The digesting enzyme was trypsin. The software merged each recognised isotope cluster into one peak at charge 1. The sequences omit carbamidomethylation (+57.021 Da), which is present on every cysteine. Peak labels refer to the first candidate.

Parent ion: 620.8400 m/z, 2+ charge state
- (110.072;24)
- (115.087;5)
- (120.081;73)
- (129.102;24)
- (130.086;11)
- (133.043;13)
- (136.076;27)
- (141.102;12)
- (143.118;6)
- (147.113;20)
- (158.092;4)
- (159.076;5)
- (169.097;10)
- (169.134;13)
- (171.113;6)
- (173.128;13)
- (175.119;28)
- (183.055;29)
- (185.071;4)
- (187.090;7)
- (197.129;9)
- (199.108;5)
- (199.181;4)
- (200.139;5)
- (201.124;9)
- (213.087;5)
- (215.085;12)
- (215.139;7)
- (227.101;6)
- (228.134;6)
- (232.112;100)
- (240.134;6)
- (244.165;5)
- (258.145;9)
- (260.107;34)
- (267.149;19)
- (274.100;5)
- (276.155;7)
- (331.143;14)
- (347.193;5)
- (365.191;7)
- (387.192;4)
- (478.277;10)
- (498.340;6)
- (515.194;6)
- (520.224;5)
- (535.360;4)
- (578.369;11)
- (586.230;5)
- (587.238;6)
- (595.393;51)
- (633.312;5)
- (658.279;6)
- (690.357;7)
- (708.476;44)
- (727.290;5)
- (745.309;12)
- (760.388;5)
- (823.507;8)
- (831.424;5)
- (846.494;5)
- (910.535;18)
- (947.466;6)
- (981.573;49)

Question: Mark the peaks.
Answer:
a2	232.112
y5	595.393
y9	981.573
y6	708.476
b2	260.107
y1	175.119
y8	910.535
b3	331.143
a1	133.043
y5-NH3	578.369
int. VAS	258.145
y7	823.507
b5-H2O	515.194
int. VAS-H2O	240.134
int. VA	171.113
y4	498.340
int. VA-CO	143.118
int. AS	159.076
y1-NH3	158.092

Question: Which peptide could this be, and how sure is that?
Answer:
#1 CVASDIPPLLR (0.99)

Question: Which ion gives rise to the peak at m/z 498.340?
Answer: That peak, m/z 498.340, is y4: the last 4 residues (PLLR), charge 1+.

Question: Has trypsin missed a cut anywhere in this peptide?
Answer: Missed sites: 0.

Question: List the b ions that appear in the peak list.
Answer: b2 and b3.